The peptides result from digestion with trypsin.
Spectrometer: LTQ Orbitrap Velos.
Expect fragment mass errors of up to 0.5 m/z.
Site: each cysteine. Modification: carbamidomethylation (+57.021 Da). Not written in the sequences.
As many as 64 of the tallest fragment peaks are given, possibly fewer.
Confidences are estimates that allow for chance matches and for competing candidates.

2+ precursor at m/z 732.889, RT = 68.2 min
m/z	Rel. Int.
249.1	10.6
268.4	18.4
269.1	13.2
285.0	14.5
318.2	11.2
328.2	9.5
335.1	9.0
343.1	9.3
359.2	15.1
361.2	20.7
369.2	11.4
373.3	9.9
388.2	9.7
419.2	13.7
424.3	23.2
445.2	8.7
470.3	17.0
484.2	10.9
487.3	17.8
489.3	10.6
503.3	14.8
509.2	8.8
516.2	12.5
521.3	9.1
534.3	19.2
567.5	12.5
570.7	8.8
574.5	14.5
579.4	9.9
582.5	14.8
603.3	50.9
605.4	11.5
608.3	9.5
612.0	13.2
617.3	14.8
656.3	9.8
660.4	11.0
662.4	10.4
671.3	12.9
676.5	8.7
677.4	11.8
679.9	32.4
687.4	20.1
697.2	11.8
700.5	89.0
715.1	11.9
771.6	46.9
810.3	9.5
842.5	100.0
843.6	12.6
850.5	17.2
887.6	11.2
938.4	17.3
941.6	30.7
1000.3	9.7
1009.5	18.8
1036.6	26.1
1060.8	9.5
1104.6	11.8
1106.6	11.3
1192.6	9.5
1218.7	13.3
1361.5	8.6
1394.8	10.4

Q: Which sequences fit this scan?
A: CSLYVAAGGVKPSR - 99%

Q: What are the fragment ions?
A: {"b3-H2O": 343.1, "y3": 359.2, "b3": 361.2, "y4-NH3": 470.3, "y4": 487.3, "b5-H2O": 605.4, "y7": 700.5, "y8": 771.6, "y9": 842.5, "y9 iso1": 843.6, "y10": 941.6, "y11": 1104.6, "b11": 1106.6}